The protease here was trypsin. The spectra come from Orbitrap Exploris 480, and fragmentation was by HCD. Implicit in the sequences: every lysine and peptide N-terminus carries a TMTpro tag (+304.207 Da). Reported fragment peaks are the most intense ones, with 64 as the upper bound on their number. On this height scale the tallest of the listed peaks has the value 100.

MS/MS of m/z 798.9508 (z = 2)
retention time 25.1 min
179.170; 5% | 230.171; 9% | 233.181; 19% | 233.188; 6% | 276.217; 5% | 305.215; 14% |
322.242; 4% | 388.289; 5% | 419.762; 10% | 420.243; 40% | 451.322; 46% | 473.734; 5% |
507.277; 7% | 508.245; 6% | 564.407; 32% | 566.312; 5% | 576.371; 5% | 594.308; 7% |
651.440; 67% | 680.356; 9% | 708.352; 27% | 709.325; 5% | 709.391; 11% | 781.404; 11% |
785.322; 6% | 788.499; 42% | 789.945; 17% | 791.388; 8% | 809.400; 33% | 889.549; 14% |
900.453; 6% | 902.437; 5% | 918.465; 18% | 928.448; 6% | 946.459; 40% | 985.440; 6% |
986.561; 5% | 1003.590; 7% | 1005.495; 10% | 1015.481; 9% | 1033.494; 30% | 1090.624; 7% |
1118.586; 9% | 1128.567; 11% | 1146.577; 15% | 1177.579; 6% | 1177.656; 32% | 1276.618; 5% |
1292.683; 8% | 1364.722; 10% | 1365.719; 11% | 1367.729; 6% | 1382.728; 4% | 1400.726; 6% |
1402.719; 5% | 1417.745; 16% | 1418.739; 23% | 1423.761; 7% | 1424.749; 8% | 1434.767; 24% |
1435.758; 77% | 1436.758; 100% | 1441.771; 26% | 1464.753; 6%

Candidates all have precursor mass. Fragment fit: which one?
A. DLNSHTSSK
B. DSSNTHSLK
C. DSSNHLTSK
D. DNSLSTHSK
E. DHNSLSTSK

DSSNTHSLK, choice B. b and y ions matched: 4 for A, 17 for B, 10 for C, 4 for D and 4 for E.

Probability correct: 0.99
Interpreted peaks:
- 305.22: intact tag
- 420.24: b1
- 451.32: y1
- 473.73: b6 2+
- 507.28: b2
- 508.25: b7-H2O 2+
- 564.41: y2
- 566.31: a3
- 594.31: b3
- 651.44: y3
- 680.36: a4
- 708.35: b4
- 781.40: a5
- 788.50: y4
- 789.95: p-H2O 2+
- 791.39: b5-H2O
- 809.40: b5
- 889.55: y5
- 918.47: a6
- 928.45: b6-H2O
- 946.46: b6
- 986.56: y6-NH3
- 1003.59: y6
- 1005.50: a7
- 1015.48: b7-H2O
- 1033.49: b7
- 1090.62: y7
- 1118.59: a8
- 1128.57: b8-H2O
- 1146.58: b8
- 1177.66: y8